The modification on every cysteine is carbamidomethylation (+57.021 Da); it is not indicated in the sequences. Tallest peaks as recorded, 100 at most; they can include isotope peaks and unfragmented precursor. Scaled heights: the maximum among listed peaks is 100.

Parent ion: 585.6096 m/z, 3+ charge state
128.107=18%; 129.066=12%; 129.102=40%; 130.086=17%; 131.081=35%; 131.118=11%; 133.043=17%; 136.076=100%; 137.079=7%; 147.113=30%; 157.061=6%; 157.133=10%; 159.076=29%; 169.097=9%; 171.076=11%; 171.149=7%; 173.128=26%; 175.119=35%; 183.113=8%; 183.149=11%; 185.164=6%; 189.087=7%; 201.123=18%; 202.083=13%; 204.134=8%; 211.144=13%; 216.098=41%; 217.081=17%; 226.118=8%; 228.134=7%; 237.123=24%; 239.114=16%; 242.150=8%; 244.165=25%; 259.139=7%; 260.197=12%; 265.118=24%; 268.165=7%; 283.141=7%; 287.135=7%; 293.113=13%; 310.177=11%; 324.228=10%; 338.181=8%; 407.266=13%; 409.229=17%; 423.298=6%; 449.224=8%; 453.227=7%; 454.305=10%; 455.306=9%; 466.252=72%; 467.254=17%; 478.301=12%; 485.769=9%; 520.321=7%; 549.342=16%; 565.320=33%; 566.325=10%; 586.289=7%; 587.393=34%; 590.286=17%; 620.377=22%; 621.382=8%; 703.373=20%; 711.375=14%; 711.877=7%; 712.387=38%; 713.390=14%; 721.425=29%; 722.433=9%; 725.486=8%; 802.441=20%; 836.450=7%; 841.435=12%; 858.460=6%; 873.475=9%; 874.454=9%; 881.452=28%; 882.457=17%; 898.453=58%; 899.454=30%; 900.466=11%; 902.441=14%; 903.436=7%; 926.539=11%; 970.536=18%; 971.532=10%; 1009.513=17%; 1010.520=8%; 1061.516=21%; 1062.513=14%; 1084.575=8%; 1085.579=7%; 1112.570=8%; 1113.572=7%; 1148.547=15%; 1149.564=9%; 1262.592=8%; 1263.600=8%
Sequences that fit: {"VTYENSYGEFVGPHR": "confident"}
Chemical formula: C79H111N21O25
Calculated monoisotopic mass: 1753.8060 Da
Mass error: +0.6 ppm
Bond coverage: 11 of 14
Order not shown by the fragments: V1-T2, Y3-E4, P13-H14
Ions assigned: 136.076: Y immonium; 137.079: Y immonium isotope; 173.128: a2; 175.119: y1; 183.113: b2-H2O; 201.123: b2; 409.229: y3; 449.224: y4-NH3; 466.252: y4; 467.254: y4 isotope; 565.320: y5; 566.325: y5 isotope; 712.387: y6; 713.390: y6 isotope; 841.435: y7; 898.453: y8; 899.454: y8 isotope; 1061.516: y9; 1062.513: y9 isotope; 1148.547: y10; 1262.592: y11; 1263.600: y11 isotope

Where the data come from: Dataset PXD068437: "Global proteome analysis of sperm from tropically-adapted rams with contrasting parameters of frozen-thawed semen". The analysed material came from Ovis aries. Washed sperm lysed in urea buffer, acetone-precipitated, reduced with DTT, alkylated with iodoacetamide, trypsin digested, C18 desalted; nano-UHPLC C18 with 170 min gradient, Q Exactive Plus, positive-mode DDA top-20 HCD, technical duplicates. Experimental condition: strain: hair sheep. The protease here was trypsin. For these measurements the instrument was Q Exactive Plus.